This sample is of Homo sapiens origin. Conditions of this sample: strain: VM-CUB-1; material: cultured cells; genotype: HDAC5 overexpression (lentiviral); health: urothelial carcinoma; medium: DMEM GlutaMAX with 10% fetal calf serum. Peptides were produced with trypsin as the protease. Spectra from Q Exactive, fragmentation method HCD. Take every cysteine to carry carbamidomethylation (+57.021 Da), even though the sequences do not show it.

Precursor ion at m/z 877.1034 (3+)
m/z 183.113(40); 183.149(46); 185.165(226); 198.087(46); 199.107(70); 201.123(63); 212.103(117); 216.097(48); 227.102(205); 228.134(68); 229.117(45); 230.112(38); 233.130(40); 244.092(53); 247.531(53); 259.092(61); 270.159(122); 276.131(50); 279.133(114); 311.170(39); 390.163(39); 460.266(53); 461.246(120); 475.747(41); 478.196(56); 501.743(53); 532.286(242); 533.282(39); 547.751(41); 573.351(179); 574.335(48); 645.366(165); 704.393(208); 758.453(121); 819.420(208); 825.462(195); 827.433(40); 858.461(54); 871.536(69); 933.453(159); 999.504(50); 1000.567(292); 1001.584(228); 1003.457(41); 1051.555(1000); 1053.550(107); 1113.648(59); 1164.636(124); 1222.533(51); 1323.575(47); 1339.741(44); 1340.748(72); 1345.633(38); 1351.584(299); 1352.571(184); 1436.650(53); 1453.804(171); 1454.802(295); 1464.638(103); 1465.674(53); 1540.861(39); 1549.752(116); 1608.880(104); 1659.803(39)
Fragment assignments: 532.286 y4-NH3+; 547.751 b8++; 645.366 y5-NH3+; 825.462 y6+; 1051.555 y8+; 1164.636 y9+; 1352.571 b10+; 1465.674 b11+
Sequence: (+42.01)-RVFIM(+15.99)DNCEELIPEYLNFIR
P(correct): 0.35
Observed mass: 2628.288 Da